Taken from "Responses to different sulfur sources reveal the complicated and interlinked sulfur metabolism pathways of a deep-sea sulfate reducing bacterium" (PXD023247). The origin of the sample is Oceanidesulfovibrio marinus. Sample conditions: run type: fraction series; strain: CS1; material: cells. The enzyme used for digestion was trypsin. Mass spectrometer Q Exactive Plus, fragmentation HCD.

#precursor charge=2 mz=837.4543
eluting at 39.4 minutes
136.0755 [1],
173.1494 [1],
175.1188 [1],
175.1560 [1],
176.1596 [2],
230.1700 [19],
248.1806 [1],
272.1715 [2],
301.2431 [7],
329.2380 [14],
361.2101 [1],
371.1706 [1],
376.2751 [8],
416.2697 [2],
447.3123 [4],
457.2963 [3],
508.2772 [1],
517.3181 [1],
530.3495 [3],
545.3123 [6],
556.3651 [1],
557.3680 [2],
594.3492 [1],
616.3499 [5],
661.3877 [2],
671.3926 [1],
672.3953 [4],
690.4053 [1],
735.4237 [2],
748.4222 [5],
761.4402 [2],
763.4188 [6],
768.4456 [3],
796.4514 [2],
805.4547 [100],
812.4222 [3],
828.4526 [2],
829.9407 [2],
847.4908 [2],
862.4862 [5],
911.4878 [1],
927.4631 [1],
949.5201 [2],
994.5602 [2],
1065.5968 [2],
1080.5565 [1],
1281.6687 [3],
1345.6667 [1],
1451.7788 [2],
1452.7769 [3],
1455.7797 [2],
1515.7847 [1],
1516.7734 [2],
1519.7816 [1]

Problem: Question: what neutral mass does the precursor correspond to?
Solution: 1672.894 Da [(m/z − 1.00728) × 2].

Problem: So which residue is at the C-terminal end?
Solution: Lysine, K.

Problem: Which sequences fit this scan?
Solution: [TMT6plex]-VSEAFVSMM[Oxidation]AK[TMT6plex] [99%]

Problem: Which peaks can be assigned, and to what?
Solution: y1 = 376.2751, y2 = 447.3123, y3 = 594.3492, y5 = 812.4222, y6 = 911.4878, y10 = 1345.6667, b1 = 329.2380, b2 = 416.2697, b3 = 545.3123, b4 = 616.3499, b5 = 763.4188, b6 = 862.4862, b7 = 949.5201, b8 = 1080.5565, y3-CH4SO = 530.3495, y4-CH4SO = 661.3877, y5-CH4SO = 748.4222, y6-CH4SO = 847.4908, y7-CH4SO = 994.5602, y8-CH4SO = 1065.5968, y10-CH4SO = 1281.6687, a1 = 301.2431, a3 = 517.3181, a5 = 735.4237, p-CH4SO++ = 805.4547, p-H2O++ = 828.4526, whole tag = 230.1700

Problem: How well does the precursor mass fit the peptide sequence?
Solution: Error +0.4 ppm vs. calculated m/z 837.4540.